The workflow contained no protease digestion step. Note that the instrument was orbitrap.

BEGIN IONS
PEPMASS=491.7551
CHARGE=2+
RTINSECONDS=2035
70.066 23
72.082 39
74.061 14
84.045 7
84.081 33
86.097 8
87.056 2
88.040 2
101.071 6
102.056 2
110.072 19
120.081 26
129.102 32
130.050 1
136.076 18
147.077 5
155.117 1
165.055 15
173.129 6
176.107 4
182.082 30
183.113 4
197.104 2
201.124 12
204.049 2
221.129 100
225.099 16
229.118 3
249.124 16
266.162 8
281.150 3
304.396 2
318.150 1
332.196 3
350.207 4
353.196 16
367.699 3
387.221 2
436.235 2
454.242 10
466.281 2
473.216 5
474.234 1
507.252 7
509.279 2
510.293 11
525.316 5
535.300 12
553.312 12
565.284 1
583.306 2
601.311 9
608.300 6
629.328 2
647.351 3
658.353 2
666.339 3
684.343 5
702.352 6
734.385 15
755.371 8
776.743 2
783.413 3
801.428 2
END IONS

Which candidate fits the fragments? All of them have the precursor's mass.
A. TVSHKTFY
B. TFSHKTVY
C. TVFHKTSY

The answer is B, TFSHKTVY.

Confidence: 99%
Assignments:
72.08,imm V
74.06,a1
84.08,imm K-NH3
110.07,imm H
120.08,imm F
136.08,imm Y
173.13,internal-TV-CO
182.08,y1
183.11,internal-TV-H2O
197.10,internal-SH-CO
201.12,internal-TV
221.13,a2
225.10,internal-SH
249.12,b2
266.16,internal-HK
281.15,y2
353.20,internal-SHK
367.70,y6 2+
454.24,internal-SHKT
466.28,internal-HKTV
473.22,b4
510.29,y4
583.31,b5-H2O
601.31,b5
647.35,y5
684.34,b6-H2O
702.35,b6
734.39,y6
783.41,b7-H2O
801.43,b7